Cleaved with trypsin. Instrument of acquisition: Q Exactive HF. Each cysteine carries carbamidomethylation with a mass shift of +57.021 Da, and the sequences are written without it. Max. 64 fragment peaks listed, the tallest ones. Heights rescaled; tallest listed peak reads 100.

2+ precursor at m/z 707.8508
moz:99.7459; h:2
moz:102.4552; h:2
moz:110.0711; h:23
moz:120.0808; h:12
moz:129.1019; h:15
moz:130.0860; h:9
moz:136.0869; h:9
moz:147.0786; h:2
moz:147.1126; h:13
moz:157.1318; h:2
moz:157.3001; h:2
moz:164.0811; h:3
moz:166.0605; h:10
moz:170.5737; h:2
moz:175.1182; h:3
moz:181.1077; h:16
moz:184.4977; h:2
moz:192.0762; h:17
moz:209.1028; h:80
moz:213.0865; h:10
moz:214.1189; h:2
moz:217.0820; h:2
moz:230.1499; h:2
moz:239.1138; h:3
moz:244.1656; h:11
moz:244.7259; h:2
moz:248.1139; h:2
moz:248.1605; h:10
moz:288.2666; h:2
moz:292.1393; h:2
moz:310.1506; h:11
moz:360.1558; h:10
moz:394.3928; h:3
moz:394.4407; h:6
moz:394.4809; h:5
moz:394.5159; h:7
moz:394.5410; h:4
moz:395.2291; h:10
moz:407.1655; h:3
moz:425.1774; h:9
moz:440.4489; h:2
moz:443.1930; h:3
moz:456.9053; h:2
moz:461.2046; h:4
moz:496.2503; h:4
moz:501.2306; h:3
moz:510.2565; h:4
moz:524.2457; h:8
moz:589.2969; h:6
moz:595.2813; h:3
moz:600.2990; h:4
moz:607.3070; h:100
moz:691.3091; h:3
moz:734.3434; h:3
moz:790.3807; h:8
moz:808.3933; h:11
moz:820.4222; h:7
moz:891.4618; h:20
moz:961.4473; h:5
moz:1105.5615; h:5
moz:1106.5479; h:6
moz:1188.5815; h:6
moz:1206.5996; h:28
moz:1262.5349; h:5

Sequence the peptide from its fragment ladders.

A precursor at m/z 707.8508 with charge 2+ means a neutral mass of 1413.687 Da.

y ladder, starting at 19.018 for water plus a proton, read from the C-terminus:
y1 147.1126: +128.0948 = K
y2 248.1605: +101.0479 = T
y3 395.2291: +147.0686 = F
y4 510.2565: +115.0274 = D
y5 607.3070: +97.0505 = P
y7 820.4222: +213.1152 = maybe G + R, or N + V; order not shown
y8 891.4618: +71.0396 = A
y10 1105.5615: +214.0997 = maybe D + V; order not shown
y11 1206.5996: +101.0381 = T
Step from the final y ion to the whole peptide (MH+): 208.09 = maybe A + H; order not shown

b ions: N-terminus first, starting mass one proton (1.007):
b2 209.1028: +208.0955 = maybe A + H; order not shown
b3 310.1506: +101.0478 = T
b4 425.1774: +115.0268 = D
b5 524.2457: +99.0683 = V
b6 595.2813: +71.0356 = A
b8 808.3933: +213.1120 = maybe G + R, or N + V; order not shown

These steps get as far as [gap 208.0955]TDVA[gap 213.1120]PDFTK, leaving the gaps open.

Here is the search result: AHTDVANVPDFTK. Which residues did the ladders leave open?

208.0955 = AH (calculated 208.096)
213.1120 = NV (calculated 213.111)
Calculated mass 1413.689 Da; observed 1413.687 Da.

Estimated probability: 0.99
Interpreted peaks: 147.1126 y1, 248.1605 y2, 395.2291 y3, 510.2565 y4, 607.3070 y5, 820.4222 y7, 891.4618 y8, 1105.5615 y10, 1206.5996 y11, 209.1028 b2, 310.1506 b3, 425.1774 b4, 524.2457 b5, 595.2813 b6, 808.3933 b8, 129.1019 y1-H2O, 130.0860 y1-NH3, 230.1499 y2-H2O, 589.2969 y5-H2O, 1188.5815 y11-H2O, 292.1393 b3-H2O, 407.1655 b4-H2O, 691.3091 b7-H2O, 790.3807 b8-H2O, 181.1077 a2, 496.2503 a5, 213.0865 internal-PD, 214.1189 internal-NV, 217.0820 internal-TD, 239.1138 internal-HT, 360.1558 internal-PDF, 461.2046 internal-PDFT, 110.0711 H immonium, 120.0808 F immonium